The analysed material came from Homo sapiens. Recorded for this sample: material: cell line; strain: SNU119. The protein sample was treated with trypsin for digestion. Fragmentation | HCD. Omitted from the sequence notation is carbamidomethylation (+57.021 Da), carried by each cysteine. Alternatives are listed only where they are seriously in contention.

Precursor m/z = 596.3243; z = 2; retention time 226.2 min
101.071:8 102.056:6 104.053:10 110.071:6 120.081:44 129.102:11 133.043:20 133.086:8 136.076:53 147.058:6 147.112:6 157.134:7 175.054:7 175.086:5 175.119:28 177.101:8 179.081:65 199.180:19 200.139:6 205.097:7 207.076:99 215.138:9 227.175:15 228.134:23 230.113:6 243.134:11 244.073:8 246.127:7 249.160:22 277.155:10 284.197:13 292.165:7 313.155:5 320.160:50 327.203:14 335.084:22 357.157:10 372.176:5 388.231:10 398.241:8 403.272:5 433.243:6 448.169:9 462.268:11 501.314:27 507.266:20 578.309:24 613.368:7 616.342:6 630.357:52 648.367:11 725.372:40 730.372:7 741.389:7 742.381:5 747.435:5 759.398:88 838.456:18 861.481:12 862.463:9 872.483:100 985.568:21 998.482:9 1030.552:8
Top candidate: [+43.0058]-YIIEELNVR
Confidence: confident
Mods: carbamylation on the N-terminus | Monoisotopic mass: 1190.6295 Da | Cleavages seen: 7 of 8 | Neutral mass: 1190.634 Da | Order not shown by the fragments: N7-V8
What each peak is:
101.071 8 unknown
102.056 6 imm. E
104.053 10 unknown
110.071 6 unknown
120.081 44 unknown
129.102 11 unknown
133.043 20 unknown
133.086 8 unknown
136.076 53 imm. Y
147.058 6 unknown
147.112 6 unknown
157.134 7 unknown
175.054 7 unknown
175.086 5 unknown
175.119 28 y1
177.101 8 unknown
179.081 65 a1
199.180 19 internal II-28
200.139 6 internal LN-28
205.097 7 unknown
207.076 99 b1
215.138 9 internal IE-28
227.175 15 internal II
228.134 23 internal LN
230.113 6 unknown
243.134 11 internal IE
244.073 8 unknown
246.127 7 unknown
249.160 22 unknown
277.155 10 unknown
284.197 13 unknown
292.165 7 a2
313.155 5 unknown
320.160 50 b2
327.203 14 internal LNV
335.084 22 unknown
357.157 10 unknown
372.176 5 internal IEE
388.231 10 y3
398.241 8 unknown
403.272 5 unknown
433.243 6 b3
448.169 9 unknown
462.268 11 unknown
501.314 27 y4
507.266 20 unknown
578.309 24 unknown
613.368 7 unknown
616.342 6 unknown
630.357 52 y5
648.367 11 unknown
725.372 40 unknown
730.372 7 unknown
741.389 7 y6-18
742.381 5 unknown
747.435 5 unknown
759.398 88 y6
838.456 18 unknown
861.481 12 unknown
862.463 9 unknown
872.483 100 y7
985.568 21 y8
998.482 9 unknown
1030.552 8 unknown